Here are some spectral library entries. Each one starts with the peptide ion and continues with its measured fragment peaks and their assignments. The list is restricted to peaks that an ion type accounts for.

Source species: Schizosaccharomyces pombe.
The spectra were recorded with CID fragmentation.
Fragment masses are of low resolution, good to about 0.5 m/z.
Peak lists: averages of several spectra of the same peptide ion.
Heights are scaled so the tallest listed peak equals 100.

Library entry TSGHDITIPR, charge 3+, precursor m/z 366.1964
175.10 10 y1
189.10 9 b2
272.20 46 y2
356.60 89 b7^2
385.30 19 y3
454.90 100 y8^2
486.30 53 y4
487.30 10 y4+i
498.40 71 y9^2
Est. probability: 0.99

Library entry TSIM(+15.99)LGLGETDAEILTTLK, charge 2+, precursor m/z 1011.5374
361.20 4 y3
462.40 13 y4
562.30 4 b5
575.40 12 y5
688.50 11 y6
714.40 13 b7-H2O
732.50 8 b7
771.30 15 b8-H2O
817.60 11 y7
818.50 6 y7+i
860.80 10 y16^2
888.50 11 y8
900.40 13 b9-H2O
917.60 15 y17^2
1104.50 38 y10
1105.60 9 y10+i
1134.30 9 b11
1187.60 7 b12-H2O
1205.50 5 b12
1206.60 4 b12+i
1215.60 6 y11-H2O
1233.60 22 y11
1234.70 10 y11+i
1290.60 100 y12
1291.70 27 y12+i
1316.60 9 b13-H2O
1334.40 6 b13
1403.60 23 y13
1404.60 5 y13+i
1429.50 8 b14-H2O
1442.90 5 y14-H2O
1447.50 6 b14
1460.70 58 y14
1542.90 9 b15-H2O
1560.80 10 b15
1573.80 14 y15
Est. probability: 0.99

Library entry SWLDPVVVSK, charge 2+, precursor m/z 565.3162
234.20 1 y2
246.20 13 a2
274.10 37 b2
333.40 3 y3
387.40 9 b3
502.20 12 b4
503.30 2 b4+i
521.90 2 y9^2
628.40 32 y6
629.40 6 y6+i
743.50 51 y7
744.50 9 y7+i
797.40 5 b7
798.60 2 b7+i
856.60 100 y8
857.50 21 y8+i
896.50 4 b8
897.60 1 b8+i
Est. probability: 0.99

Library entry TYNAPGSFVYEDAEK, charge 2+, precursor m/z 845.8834
265.10 2 b2
379.20 3 b3
432.20 4 b4-H2O
450.20 13 b4
462.30 3 y4
591.30 3 y5
621.50 21 y11^2
714.00 8 y13^2
754.40 10 y6
755.30 3 y6+i
810.40 4 a8
821.30 2 b8-NH3
836.40 7 y7-NH3
920.40 2 b9-NH3
937.40 2 b9
1000.50 6 y8
1001.40 1 y8+i
1087.40 3 y9
1144.40 4 y10
1241.50 100 y11
1242.50 32 y11+i
1312.50 10 y12
1313.70 3 y12+i
1426.60 5 y13
1427.70 2 y13+i
Est. probability: 0.99

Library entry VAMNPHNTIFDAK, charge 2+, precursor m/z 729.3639
218.10 7 y2
416.30 6 b4
473.40 20 y8^2
480.30 13 y4
521.90 26 y9^2
579.10 8 y10^2
593.40 6 y5
644.50 37 y11^2
650.40 10 b6
676.40 7 y6-H2O
680.00 38 y12^2
694.30 19 y6
764.50 6 b7
808.50 29 y7
809.50 11 y7+i
945.70 14 y8
946.70 7 y8+i
978.50 10 b9
1042.50 100 y9
1043.60 44 y9+i
1125.60 6 b10
1156.60 11 y10
1240.60 19 b11
1241.50 18 b11+i
1311.70 5 b12
Est. probability: 0.99

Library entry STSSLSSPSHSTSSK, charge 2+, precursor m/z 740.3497
345.10 5 b4-H2O
422.30 13 y4
448.20 6 a5
458.10 7 b5-H2O
476.10 5 b5
509.30 20 y5
602.90 14 y12^2
646.10 35 y6
650.10 4 b7
715.40 3 y7-H2O
731.40 35 precursor-H2O^2
812.30 7 y8-H2O
830.40 76 y8
831.40 23 y8+i
899.40 8 y9-H2O
917.40 50 y9
918.30 17 y9+i
971.30 11 b10
972.30 4 b10+i
986.50 9 y10-H2O
1004.40 100 y10
1005.40 40 y10+i
1058.40 11 b11
1117.70 12 y11
1118.50 5 y11+i
1159.40 5 b12
1204.60 6 y12
1205.60 4 y12+i
1333.50 7 b14
1334.50 4 b14+i
Est. probability: 0.99